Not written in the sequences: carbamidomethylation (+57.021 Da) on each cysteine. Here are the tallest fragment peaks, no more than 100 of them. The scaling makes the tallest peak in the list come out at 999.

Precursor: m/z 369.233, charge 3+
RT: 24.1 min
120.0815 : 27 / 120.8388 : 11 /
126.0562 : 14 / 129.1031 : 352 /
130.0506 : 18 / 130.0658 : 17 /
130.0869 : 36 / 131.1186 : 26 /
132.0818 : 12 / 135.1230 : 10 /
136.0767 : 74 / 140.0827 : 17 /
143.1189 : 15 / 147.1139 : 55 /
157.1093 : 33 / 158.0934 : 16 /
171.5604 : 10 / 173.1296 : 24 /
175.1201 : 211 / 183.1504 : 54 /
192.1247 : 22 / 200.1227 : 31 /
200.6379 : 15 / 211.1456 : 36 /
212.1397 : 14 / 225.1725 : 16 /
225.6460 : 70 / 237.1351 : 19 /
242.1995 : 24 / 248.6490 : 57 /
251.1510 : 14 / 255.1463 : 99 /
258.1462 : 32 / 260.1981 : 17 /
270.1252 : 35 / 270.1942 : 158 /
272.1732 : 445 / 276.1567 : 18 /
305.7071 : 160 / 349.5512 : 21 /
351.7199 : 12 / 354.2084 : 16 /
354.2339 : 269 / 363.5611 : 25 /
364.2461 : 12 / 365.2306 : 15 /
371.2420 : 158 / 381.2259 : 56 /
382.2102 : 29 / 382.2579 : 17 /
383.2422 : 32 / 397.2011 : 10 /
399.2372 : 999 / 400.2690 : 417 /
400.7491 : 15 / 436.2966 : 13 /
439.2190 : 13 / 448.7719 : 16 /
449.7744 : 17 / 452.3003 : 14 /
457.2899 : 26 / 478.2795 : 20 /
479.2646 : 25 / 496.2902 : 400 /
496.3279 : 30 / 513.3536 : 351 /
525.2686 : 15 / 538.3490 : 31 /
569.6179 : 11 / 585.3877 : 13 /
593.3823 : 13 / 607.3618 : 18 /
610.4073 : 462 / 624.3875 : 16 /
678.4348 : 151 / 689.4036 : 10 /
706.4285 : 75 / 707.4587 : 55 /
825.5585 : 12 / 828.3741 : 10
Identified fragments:
y1-H2O	157.11
y1-NH3	158.09
y1	175.12
int PI-CO	183.15
y3-NH3++	192.12
b3++	200.12
y3++	200.64
int PI	211.15
a2	242.20
b4++	248.65
y2-NH3	255.15
b2	270.19
y2	272.17
y5++	305.71
y6++	354.23
p-NH3+++	363.56
a3	371.24
b3-H2O	381.23
b3-NH3	382.21
y3-H2O	382.26
y3-NH3	383.24
b3	399.24
y3	400.27
int PPIK	436.30
b8-H2O++	457.29
b4-H2O	478.28
b4-NH3	479.26
b4	496.29
y4-NH3	496.33
y4	513.35
y5-NH3	593.38
y5	610.41
a6	678.43
b6-NH3	689.40
b6	706.43
y6	707.46
Putative peptide: RLEPPIKPR - 0.99
Modifications: none | Formula: C50H88N16O12 | Calculated monoisotopic mass: 1104.6768 Da | Matched intensity: 80% | Measured neutral mass: 1104.677 Da

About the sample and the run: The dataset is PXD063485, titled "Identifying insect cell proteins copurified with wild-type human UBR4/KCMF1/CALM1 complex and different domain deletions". The sample is from Trichoplusia ni. Sample details: strain: High Five cells; material: purified recombinant human UBR4/KCMF1/CALM1 complex with copurified insect proteins; extract: HisTrap affinity and size-exclusion purification. Proteins were cut into peptides with trypsin. The peptide ions were fragmented by HCD; the mass spectrometer was Orbitrap Exploris 480.